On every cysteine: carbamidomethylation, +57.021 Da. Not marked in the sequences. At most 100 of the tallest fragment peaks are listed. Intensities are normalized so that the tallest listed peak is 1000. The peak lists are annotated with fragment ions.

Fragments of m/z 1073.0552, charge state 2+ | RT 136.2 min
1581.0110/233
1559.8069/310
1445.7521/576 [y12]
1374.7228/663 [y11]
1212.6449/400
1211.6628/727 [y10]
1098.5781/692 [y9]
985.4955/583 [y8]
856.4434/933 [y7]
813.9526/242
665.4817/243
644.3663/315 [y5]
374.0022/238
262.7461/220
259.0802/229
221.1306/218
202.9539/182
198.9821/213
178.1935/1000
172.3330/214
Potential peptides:
1. VEGAETLAYLIEPDVELQR (fairly high, 90%)
Calculated monoisotopic mass: 2144.1001 Da | Intensity explained: 53% | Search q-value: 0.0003 | Residues the ladder does not order: V1-L7, P13-D14, V15-R19

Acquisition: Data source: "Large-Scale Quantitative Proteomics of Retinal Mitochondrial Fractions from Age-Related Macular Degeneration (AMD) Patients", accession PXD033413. The material is from Homo sapiens. Protease used: trypsin. The instrument was Orbitrap Fusion Lumos.